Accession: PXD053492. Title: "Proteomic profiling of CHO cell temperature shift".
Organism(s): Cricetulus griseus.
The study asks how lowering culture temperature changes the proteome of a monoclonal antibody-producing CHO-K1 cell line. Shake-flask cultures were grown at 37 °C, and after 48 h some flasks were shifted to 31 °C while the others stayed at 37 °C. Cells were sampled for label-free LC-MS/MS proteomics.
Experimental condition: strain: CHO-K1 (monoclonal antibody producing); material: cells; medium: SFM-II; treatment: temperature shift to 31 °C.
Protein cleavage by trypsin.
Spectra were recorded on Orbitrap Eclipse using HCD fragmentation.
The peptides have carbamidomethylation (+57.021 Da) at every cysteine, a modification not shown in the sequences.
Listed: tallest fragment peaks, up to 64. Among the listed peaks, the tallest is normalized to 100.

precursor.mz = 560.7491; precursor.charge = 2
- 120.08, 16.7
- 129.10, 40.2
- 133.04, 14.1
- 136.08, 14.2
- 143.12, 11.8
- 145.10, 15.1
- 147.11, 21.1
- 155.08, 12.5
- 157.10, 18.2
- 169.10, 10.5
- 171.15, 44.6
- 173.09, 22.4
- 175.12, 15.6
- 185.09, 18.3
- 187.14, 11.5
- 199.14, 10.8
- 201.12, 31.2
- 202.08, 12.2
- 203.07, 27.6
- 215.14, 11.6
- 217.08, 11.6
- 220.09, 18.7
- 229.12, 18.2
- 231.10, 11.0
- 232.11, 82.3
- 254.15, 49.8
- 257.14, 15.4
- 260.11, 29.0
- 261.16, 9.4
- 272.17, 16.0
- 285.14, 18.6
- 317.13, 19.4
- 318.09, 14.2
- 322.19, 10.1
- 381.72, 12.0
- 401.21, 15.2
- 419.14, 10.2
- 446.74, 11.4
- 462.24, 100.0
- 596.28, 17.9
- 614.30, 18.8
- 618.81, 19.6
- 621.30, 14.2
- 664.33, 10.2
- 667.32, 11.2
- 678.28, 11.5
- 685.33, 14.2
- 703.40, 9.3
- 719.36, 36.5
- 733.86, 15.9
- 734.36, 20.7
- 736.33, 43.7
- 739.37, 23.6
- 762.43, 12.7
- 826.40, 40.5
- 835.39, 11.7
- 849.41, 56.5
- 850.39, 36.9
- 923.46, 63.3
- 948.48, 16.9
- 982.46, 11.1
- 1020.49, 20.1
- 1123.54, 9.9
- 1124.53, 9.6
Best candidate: CVGPSLATDNS - 0.99
Modifications: only the fixed ones | Theoretical neutral mass: 1119.4866 Da | Mass error: -2.7 ppm | Matched intensity: 24% | Bonds covered: 5 of 10 | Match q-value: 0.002 | Protein: Thioredoxin-related transmembrane protein 1 (Tmx1, G3ILB1) | Protein's organism: Cricetulus griseus
Peaks accounted for:
* 220.09 = y2 +NS
* 260.11 = b2 +CV
* 317.13 = b3 +G
* 614.30 = b6 +PSL
* 685.33 = b7 +A
* 202.08 = y2-H2O
* 203.07 = y2-NH3
* 318.09 = y3-NH3
* 419.14 = y4-NH3
* 596.28 = b6-H2O
* 667.32 = b7-H2O
* 133.04 = a1
* 232.11 = a2
* 254.15 = int. VGP
Further peaks fit a co-eluting peptide: ATVLDLSCNK (2+), giving y1 147.11, b2 173.09, y2 261.16, y5 621.30, y6 736.33, y7 849.41, y8 948.48